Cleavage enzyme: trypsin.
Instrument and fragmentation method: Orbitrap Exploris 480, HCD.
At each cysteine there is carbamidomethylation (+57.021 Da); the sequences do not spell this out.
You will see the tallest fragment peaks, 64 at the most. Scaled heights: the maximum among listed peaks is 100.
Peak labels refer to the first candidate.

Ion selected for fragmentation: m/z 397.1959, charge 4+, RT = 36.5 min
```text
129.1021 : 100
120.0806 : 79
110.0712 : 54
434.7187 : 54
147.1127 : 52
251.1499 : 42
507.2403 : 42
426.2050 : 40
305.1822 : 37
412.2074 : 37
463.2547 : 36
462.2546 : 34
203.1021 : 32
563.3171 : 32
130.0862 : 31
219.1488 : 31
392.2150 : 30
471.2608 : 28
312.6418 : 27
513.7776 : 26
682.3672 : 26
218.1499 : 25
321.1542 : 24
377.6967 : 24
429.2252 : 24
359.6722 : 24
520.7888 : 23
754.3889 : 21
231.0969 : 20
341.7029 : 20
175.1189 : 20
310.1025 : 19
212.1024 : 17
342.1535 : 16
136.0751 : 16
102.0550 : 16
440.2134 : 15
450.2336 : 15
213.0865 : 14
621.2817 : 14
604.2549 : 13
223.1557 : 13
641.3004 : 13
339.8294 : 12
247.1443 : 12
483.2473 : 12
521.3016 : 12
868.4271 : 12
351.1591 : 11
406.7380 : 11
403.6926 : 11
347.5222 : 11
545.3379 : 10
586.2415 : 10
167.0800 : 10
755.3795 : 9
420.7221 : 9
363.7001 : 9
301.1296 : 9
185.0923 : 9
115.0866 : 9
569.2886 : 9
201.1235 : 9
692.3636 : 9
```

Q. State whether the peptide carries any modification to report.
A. None.

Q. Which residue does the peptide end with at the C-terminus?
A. Lysine [K].

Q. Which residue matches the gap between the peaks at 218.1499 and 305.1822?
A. Observed 87.0323, residue mass 87.0320, matched to serine (S).

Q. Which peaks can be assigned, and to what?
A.
110.0712 → immonium H
129.1021 → y1-18
130.0862 → y1-17
136.0751 → immonium Y
147.1127 → y1
185.0923 → int. PD-28
201.1235 → y2-17
212.1024 → int. NP
213.0865 → int. PD
218.1499 → y2
301.1296 → int. YH
305.1822 → y3
312.6418 → b5-17^2
321.1542 → b5^2
351.1591 → y7-17^2
359.6722 → y7^2
377.6967 → b6^2
392.2150 → y4
426.2050 → b7-17^2
429.2252 → b3
434.7187 → b7^2
440.2134 → int. PDLN
483.2473 → b8^2
507.2403 → y5
604.2549 → y6-17
621.2817 → y6
641.3004 → b5
754.3889 → b6
868.4271 → b7

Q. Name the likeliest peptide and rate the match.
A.
#1 KYHPDLNPNDSSAK: 99%